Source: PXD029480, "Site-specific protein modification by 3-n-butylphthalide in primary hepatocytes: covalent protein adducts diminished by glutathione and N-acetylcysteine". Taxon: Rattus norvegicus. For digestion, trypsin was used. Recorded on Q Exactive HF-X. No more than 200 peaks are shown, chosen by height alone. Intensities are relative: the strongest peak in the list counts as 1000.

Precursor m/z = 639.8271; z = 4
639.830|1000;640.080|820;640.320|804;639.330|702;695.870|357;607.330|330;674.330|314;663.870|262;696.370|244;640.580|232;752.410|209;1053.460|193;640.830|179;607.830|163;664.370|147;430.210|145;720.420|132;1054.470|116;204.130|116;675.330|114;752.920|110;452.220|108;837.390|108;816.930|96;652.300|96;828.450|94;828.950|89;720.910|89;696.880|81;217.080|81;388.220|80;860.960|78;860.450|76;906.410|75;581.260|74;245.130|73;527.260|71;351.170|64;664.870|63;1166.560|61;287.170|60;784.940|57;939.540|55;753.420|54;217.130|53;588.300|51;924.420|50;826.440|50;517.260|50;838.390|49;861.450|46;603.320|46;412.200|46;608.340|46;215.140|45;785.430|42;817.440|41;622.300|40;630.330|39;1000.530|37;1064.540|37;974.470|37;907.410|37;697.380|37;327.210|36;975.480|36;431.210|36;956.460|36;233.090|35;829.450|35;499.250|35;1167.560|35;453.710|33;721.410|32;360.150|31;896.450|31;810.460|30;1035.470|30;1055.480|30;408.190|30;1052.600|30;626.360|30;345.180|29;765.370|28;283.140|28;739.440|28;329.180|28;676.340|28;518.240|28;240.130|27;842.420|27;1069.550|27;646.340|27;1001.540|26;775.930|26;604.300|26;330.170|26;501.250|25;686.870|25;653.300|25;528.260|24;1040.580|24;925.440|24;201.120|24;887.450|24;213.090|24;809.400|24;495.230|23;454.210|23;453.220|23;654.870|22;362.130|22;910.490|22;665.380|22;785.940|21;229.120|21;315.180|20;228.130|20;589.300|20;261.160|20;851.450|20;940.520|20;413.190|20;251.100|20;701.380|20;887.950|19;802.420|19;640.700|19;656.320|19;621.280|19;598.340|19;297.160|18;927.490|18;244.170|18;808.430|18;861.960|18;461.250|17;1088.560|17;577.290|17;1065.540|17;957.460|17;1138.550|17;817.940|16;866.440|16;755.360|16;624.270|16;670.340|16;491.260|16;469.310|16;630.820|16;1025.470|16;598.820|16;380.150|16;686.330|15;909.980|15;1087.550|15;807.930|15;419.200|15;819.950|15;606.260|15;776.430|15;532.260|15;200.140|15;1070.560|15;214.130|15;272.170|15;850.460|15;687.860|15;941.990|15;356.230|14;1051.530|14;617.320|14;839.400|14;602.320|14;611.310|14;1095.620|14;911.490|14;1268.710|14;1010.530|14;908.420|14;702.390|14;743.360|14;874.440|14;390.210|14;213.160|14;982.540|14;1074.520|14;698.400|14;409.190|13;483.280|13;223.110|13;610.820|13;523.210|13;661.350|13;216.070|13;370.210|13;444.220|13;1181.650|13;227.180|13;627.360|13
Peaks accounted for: 204.130 = y2, 214.130 = int(GR), 215.140 = int(TL), 217.080 = int(SE), 233.090 = int(YS-18), 245.130 = int(PF), 251.100 = int(YS), 287.170 = y3-64, 315.180 = b2, 351.170 = y3, 388.220 = y4-64, 408.190 = int(PFY), 409.190 = int(PFY) 13C, 412.200 = b3-18, 413.190 = b3-17, 419.200 = b6^2, 430.210 = b3, 431.210 = b3 13C, 452.220 = y4, 453.220 = y4 13C, 453.710 = b7-18^2, 454.210 = b7-18^2 13C, 517.260 = y5-64, 518.240 = b8-18^2, 527.260 = b4, 528.260 = b4 13C, 581.260 = y5, 588.300 = y6-64, 589.300 = y6-64 13C, 610.820 = y11^2, 624.270 = int(PFYSE), 630.330 = y12-18^2, 630.820 = y12-17^2, 652.300 = y6, 653.300 = y6 13C, 656.320 = b5-18, 663.870 = y13-64^2, 664.370 = y13-64^2 13C, 664.870 = y13-64^2 13C2, 674.330 = b5, 675.330 = b5 13C, 686.870 = y13-18^2, 695.870 = y13^2, 696.370 = y13^2 13C, 701.380 = y7-64, 752.410 = y14^2, 765.370 = y7, 784.940 = y15-64^2, 807.930 = y15-18^2, 808.430 = y15-17^2, 809.400 = a6, 816.930 = y15^2, 828.450 = y16-64^2, 828.950 = y16-64^2 13C, 829.450 = y16-64^2 13C2, 837.390 = b6, 838.390 = b6 13C, 839.400 = b6 13C2, 851.450 = y16-18^2, 860.450 = y16^2, 866.440 = y8, 887.450 = b15-18^2, 887.950 = b15-18^2 13C, 896.450 = b15^2, 906.410 = b7-18, 907.410 = b7-18 13C, 908.420 = b7-18 13C2, 909.980 = y17-64^2, 924.420 = b7, 941.990 = y17^2, 1000.530 = y10-64, 1001.540 = y10-64 13C, 1025.470 = a8, 1035.470 = b8-18, 1053.460 = b8, 1054.470 = b8 13C, 1055.480 = b8 13C2, 1064.540 = y10, 1065.540 = y10 13C, 1138.550 = a9, 1166.560 = b9, 1167.560 = b9 13C
Candidate peptides:
1) KWDPFYSEILGRPTTLAETM[+15.9949]GK, 99%
Modifications: oxidation on M20; Error: +2.5 ppm; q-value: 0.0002; Precursor neutral mass: 2555.279 Da; Stretches of unproven order: K1-W2, L10-G11, P13-T14, G21-K22